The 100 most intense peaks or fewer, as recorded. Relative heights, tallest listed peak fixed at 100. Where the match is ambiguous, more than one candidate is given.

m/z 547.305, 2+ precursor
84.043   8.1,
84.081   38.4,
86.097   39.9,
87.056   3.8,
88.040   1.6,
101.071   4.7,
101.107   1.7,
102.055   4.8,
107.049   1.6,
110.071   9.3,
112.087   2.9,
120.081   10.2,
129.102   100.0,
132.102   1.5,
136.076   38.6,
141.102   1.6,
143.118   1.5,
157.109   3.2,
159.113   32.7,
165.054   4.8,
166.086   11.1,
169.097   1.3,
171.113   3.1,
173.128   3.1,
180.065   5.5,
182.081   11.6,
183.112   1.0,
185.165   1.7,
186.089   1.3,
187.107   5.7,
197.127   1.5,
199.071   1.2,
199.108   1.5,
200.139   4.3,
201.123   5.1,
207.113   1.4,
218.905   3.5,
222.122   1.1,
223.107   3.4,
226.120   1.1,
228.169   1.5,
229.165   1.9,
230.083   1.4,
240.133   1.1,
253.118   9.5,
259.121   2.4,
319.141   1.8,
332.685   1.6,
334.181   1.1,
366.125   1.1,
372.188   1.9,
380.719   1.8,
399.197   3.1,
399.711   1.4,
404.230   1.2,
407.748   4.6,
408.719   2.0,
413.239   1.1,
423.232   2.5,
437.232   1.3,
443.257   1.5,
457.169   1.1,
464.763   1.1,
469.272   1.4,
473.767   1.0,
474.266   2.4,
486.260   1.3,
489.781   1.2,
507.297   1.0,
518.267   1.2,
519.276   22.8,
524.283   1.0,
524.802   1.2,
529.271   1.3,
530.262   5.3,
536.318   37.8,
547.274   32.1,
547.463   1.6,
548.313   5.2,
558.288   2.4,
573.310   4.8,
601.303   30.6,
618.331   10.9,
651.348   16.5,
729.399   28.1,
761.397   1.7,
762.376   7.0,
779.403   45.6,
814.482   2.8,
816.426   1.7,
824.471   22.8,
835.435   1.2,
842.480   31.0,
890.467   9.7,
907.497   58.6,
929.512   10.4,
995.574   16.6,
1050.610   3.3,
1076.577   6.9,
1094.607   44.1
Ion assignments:
  166.086 y1
  423.232 y3
  536.318 y4
  651.348 y5
  779.403 y6
  907.497 y7
  187.107 b2
  443.257 b4
  558.288 b5
  464.763 b8²⁺
  761.397 y6-H2O
  762.376 y6-NH3
  890.467 y7-NH3
  169.097 b2-H2O
  159.113 a2
  372.188 KQD internal
  84.043 Imm-Q-NH3
  84.081 Imm-K-NH3
  86.097 Imm-L/I
  88.040 Imm-D
  101.071 Imm-Q
  101.107 Imm-K
  112.087 Imm-R-NH3
  120.081 Imm-F
Sequences that fit:
#1 SVKQDIRTF 99%
PTMs: none | Chemical formula: C48H80N14O15 | Theoretical neutral mass: 1092.5928 Da | Bonds covered: 6 of 8 | Taxon: Homo sapiens | Order not fixed by the main ion series: S1-V2, R7-T8

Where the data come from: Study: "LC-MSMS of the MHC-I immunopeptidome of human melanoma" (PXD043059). Organism of origin: Homo sapiens. Sample details: extract: MHC class I immunoprecipitated peptides. Undigested sample; no protease applied. MS/MS acquired on orbitrap.